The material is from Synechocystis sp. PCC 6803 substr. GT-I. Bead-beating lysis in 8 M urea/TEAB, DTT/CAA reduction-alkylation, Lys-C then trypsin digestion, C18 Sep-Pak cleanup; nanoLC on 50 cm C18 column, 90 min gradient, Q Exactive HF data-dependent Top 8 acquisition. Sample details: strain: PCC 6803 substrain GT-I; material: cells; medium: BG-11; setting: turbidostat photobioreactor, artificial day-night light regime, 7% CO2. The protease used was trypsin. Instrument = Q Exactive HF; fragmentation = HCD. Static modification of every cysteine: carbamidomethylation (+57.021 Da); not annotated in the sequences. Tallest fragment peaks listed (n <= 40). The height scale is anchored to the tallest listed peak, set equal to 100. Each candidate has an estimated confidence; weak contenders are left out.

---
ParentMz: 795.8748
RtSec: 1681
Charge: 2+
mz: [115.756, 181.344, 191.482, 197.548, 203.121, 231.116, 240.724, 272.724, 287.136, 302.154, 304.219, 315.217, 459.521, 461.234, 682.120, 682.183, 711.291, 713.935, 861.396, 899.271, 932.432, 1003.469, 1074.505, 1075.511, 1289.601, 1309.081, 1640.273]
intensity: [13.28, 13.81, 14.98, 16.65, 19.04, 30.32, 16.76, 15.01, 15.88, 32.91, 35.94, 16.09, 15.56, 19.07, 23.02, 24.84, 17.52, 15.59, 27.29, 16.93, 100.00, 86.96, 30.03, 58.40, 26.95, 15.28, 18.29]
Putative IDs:
1. VMASQAAAEAAEDQAK [0.90]
Explained intensity: 53%
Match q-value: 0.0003
Organism: Synechocystis sp.
Interpreted peaks: 461.23 [y4]; 861.40 [y8]; 932.43 [y9]; 1003.47 [y10]; 1074.51 [y11]; 1289.60 [y13]; 231.12 [b2]; 302.15 [b3]; 203.12 [a2]; 287.14 [internal ASQ]